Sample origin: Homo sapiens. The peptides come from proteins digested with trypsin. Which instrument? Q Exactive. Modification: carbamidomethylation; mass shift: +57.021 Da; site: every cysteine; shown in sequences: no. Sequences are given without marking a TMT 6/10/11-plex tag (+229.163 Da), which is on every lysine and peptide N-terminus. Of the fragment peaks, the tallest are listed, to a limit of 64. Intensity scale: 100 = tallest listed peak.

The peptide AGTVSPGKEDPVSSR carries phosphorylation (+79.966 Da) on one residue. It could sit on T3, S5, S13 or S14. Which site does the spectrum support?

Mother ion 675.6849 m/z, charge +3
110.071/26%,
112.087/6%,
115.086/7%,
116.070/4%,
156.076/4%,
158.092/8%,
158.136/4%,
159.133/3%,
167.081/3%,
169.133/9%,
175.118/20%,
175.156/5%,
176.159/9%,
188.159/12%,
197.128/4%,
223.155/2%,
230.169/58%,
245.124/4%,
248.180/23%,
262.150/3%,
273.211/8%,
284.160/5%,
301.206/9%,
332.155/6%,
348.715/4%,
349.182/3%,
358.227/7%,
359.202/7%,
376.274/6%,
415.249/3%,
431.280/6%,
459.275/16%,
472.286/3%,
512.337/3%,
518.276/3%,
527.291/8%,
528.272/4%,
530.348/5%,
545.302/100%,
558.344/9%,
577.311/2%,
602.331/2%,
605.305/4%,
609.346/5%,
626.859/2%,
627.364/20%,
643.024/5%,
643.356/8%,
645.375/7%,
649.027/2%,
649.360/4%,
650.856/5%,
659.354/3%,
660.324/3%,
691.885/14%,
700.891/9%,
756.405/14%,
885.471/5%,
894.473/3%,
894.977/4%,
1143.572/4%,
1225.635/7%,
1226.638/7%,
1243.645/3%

Judged by b3 at 459.275 and b4 at 558.344, the fit is to S5 and not to T3. Supporting ion data: y3 at 349.182, y5 at 545.302 and y10(2+) at 650.856. Fit: S5, not S13. There is a fit between y3 at 349.182, y5 at 545.302 and y10(2+) at 650.856 and S5, and none between y3 at 349.182, y5 at 545.302 and y10(2+) at 650.856 and S14. S5 is the site: AGTVS(+79.97)PGKEDPVSSR.

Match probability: 99%
Matched peaks: 112.087 is immonium R-NH3; 158.092 is y1-NH3; 169.133 is internal PV-CO; 175.118 is y1; 197.128 is internal PV; 230.169 is whole tag; 245.124 is y2-NH3; 262.150 is y2; 273.211 is a1; 284.160 is internal PVS; 301.206 is b1; 332.155 is y3-NH3; 349.182 is y3; 358.227 is b2; 431.280 is a3; 459.275 is b3; 512.337 is internal PGK; 527.291 is y5-H2O; 528.272 is y5-NH3; 530.348 is a4; 545.302 is y5; 558.344 is b4; 602.331 is y9(2+); 627.364 is b5-H3PO4; 643.024 is prec-H3PO4(3+); 643.356 is prec-H3PO4(3+) iso1; 650.856 is y10(2+); 659.354 is internal GKED; 660.324 is y6; 691.885 is b10-H3PO4(2+); 756.405 is internal PGKED